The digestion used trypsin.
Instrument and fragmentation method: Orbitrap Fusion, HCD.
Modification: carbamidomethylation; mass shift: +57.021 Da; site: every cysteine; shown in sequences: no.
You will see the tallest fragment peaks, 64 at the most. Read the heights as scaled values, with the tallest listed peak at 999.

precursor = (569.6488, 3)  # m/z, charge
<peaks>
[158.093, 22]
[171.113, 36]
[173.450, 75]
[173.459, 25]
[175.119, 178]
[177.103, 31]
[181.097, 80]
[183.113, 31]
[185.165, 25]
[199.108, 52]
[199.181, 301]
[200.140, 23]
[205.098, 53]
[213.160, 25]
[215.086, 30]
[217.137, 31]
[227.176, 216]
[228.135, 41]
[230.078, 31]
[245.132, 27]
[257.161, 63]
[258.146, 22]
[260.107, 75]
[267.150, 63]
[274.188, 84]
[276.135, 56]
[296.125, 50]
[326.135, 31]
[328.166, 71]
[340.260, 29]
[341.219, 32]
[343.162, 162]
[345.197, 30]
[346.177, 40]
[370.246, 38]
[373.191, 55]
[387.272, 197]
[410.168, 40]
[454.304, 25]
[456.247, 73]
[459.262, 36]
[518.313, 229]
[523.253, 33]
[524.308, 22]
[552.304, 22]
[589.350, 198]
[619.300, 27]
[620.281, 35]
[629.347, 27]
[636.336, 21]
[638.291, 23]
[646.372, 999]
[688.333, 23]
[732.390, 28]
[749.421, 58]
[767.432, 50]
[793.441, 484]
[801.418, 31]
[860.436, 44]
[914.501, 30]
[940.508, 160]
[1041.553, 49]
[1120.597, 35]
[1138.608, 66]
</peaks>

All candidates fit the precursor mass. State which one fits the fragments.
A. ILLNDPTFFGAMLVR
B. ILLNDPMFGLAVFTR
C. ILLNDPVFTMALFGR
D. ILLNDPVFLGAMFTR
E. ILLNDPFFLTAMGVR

A

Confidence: 99%
Peak labels:
* 175.12 = y1+
* 274.19 = y2+
* 387.27 = y3+
* 518.31 = y4+
* 589.35 = y5+
* 646.37 = y6+
* 793.44 = y7+
* 940.51 = y8+
* 1041.55 = y9+
* 1138.61 = y10+
* 227.18 = b2+
* 340.26 = b3+
* 454.30 = b4+
* 767.43 = b7+
* 914.50 = b8+
* 158.09 = y1-NH3+
* 257.16 = y2-NH3+
* 370.25 = y3-NH3+
* 629.35 = y6-NH3+
* 1120.60 = y10-H2O+
* 552.30 = b5-NH3+
* 749.42 = b7-H2O+
* 199.18 = a2+
* 171.11 = int(PT-CO)
* 177.10 = int(FG-CO)
* 181.10 = int(PT-H2O)
* 185.17 = int(LV-CO)
* 199.11 = int(PT)
* 200.14 = int(LN-CO)
* 205.10 = int(FG)
* 213.16 = int(LV)
* 217.14 = int(ML-CO)
* 228.14 = int(LN)
* 230.08 = int(ND)
* 245.13 = int(ML)
* 260.11 = int(GAM)
* 276.14 = int(FGA)
* 328.17 = int(PTF-H2O)
* 341.22 = int(LLN)
* 343.16 = int(LND)
* 346.18 = int(PTF)
* 373.19 = int(GAML)
* 456.25 = int(LLND)